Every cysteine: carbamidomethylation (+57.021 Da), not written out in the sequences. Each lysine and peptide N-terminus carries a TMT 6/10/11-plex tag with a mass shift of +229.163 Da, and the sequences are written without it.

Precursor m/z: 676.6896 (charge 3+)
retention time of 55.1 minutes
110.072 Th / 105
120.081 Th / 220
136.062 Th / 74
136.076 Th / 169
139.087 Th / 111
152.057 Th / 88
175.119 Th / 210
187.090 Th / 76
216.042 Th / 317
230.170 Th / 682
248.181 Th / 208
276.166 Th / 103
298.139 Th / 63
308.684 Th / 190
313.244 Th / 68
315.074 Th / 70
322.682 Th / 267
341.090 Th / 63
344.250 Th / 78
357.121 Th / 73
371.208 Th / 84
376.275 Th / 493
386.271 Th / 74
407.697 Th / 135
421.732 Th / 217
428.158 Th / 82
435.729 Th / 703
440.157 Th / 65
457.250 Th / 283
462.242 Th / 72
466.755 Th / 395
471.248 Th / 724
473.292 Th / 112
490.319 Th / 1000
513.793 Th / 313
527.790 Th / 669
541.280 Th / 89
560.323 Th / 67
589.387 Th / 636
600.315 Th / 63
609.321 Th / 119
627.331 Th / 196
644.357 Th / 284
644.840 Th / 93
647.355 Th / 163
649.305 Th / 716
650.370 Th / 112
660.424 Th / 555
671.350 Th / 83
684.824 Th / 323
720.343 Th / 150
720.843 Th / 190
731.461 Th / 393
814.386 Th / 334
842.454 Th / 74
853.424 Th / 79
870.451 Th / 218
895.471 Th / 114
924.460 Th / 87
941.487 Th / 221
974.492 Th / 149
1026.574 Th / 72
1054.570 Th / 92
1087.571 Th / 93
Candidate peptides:
* REEPEALY(ph)AAVNK [99%]
Modified residues: phosphorylation on Y8; Calculated monoisotopic mass: 2027.0495 Da; Precursor error: -1.2 ppm; Cleavages seen: 11 of 12; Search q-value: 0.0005; Protein match: Intersectin-2 (ITSN2, Q9NZM3); Protein positions: 961-973; Precursor neutral mass: 2027.047 Da
Annotated peaks: y1 376.275; y2 490.319; y3 589.387; y4 660.424; y5 731.461; y6 974.492; y7 1087.571; b1 386.271; b3 644.357; b3++ 322.682; b4++ 371.208; b5 870.451; b5++ 435.729; b6 941.487; b6++ 471.248; b7 1054.570; b7++ 527.790; b8++ 649.305; b9++ 684.824; b10++ 720.343; y2-NH3 473.292; b3-NH3 627.331; b5-NH3 853.424; b6-NH3 924.460; b6-H2O++ 462.242; a5 842.454; a7 1026.574; int. PEA 298.139; int. Y(ph)A 315.074; int. LY(ph) 357.121; int. ALY(ph) 428.158; imm Y 136.076; imm Y(ph) 216.042; whole tag 230.170; b10++ isotope 720.843

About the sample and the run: Species of origin: Homo sapiens. Experimental condition: strain: patient-derived xenograft line GBM84; material: glioblastoma xenograft tumour tissue; health: glioblastoma; method: TMT10plex labelling. Proteolytic enzyme: trypsin. Fragmentation: HCD.